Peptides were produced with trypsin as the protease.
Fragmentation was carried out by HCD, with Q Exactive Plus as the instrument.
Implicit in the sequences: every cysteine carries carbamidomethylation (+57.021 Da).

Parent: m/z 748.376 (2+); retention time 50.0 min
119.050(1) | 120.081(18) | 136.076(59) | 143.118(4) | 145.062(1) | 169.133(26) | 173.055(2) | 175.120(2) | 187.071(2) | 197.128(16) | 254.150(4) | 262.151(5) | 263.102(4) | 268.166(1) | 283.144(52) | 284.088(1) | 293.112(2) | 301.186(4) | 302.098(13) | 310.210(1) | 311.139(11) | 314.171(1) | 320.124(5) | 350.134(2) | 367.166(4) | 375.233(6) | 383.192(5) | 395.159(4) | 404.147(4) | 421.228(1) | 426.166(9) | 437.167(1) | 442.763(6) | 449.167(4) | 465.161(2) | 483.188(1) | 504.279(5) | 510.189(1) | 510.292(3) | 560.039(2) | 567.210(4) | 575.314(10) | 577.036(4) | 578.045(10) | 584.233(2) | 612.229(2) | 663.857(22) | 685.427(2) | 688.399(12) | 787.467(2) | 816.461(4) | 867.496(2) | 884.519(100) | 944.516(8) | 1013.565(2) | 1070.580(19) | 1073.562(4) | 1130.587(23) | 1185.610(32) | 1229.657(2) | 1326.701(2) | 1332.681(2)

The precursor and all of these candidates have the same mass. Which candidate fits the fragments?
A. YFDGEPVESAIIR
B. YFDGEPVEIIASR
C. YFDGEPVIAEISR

C (YFDGEPVIAEISR). Matched b and y ions by option: 13 for A, 14 for B and 17 for C.

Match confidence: 0.99
Identified fragments:
884.52  y8
136.08  immonium Y
283.14  a2
1185.61  y11
169.13  internal-PV-28
1070.58  y10
120.08  immonium F
197.13  internal-PV
302.10  internal-DGE
688.40  y6
311.14  b2
575.31  y5
426.17  b3
442.76  y8^2
375.23  y3
262.15  y2
383.19  internal-GEPV
320.12  internal-FDG
504.28  y4
449.17  internal-FDGE
263.10  internal-FD
510.29  internal-PVIAE
1332.68  y12
584.23  a5
787.47  y7
175.12  y1
187.07  internal-GE
173.06  internal-DG
867.50  y8-17
612.23  b5
1013.57  y9
483.19  b4
310.21  internal-PVI
314.17  internal-IAE
145.06  internal-DG-28
284.09  internal-DGE-18
Probably co-isolated: AVPVGEGAMASLIGPK/2 at m/z 748.91, with b3 268.17, y3 301.19, y7 685.43, y8 816.46, y10 944.52, y11 1073.56, y12 1130.59, y13 1229.66, y14 1326.70